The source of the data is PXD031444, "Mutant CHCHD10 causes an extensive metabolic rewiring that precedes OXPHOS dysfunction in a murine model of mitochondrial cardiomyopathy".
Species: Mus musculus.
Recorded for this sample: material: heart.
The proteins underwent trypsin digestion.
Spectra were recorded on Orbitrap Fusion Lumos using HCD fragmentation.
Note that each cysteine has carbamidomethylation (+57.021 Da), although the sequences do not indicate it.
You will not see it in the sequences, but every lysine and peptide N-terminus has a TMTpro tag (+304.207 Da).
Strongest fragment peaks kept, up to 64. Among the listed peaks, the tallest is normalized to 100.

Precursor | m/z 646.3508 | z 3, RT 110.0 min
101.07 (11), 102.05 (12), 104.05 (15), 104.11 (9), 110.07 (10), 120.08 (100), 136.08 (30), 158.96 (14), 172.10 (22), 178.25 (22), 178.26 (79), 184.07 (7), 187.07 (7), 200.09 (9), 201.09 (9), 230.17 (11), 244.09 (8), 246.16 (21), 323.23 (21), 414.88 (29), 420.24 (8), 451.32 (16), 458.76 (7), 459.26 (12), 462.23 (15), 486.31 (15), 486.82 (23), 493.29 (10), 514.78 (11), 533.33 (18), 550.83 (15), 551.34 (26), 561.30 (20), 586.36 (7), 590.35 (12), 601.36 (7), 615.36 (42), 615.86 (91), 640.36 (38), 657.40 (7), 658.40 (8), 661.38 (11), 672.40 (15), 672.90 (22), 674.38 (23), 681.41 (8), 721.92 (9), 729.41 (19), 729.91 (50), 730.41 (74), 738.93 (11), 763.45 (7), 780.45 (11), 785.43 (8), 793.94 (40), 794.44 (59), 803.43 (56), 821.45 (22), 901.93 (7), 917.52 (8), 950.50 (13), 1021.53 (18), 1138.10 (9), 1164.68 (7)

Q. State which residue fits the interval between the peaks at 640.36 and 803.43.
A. Difference 163.07, in line with tyrosine (Y) (residue mass 163.06).

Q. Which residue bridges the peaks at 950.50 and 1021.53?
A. Taking the difference yields 71.03, in agreement with alanine (A), residue mass 71.04.

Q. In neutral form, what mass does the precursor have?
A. 1936.031 Da, obtained as 3 × (m/z − 1.00728).

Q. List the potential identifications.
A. TSFYLAEFLVSEAR - 99%

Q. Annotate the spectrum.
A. 102.05 [Imm-E]; 120.08 [Imm-F]; 136.08 [Imm-Y]; 246.16 [y2]; 462.23 [y4]; 493.29 [b2]; 561.30 [y5]; 640.36 [b3]; 674.38 [y6]; 803.43 [b4]; 821.45 [y7]; 950.50 [y8]; 1021.53 [y9]

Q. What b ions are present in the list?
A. b2, b3 and b4.

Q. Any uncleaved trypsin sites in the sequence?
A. There are none.

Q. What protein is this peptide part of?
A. Gamma-glutamyl hydrolase (Ggh, Q9Z0L8), residues 266 to 279.

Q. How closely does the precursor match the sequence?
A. Calculated m/z: 646.3495; error: +2.0 ppm.